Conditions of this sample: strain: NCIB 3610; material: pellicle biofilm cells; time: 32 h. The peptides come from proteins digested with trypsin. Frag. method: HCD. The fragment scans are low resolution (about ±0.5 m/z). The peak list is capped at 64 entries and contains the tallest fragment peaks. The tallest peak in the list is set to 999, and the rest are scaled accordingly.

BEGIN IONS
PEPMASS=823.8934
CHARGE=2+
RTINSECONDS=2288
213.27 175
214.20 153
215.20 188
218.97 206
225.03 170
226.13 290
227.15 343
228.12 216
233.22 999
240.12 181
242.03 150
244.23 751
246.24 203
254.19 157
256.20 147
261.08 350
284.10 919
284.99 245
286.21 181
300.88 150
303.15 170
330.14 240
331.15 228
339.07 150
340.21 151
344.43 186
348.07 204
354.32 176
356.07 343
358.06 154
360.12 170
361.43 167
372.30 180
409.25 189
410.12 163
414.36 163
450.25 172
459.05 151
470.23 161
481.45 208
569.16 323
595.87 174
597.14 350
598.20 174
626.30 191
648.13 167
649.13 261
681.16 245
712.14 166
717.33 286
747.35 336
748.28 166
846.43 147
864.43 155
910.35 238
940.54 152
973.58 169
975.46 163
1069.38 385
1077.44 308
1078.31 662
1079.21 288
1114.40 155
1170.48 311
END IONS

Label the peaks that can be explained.
y2 +KR at 303.15, y3 +F at 450.25, y4 +F at 597.14, y5 +D at 712.14, y7 +EV at 940.54, y8 +E at 1069.38, y9 +T at 1170.48, b2 +M[Oxidation]I at 261.08, b3 +S at 348.07, b3-H2O at 330.14, b4-H2O at 459.05, a2 at 233.22, y4 M+1 at 598.20

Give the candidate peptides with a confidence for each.
M[Oxidation]ISETEEVDFFKR (prob. 0.99)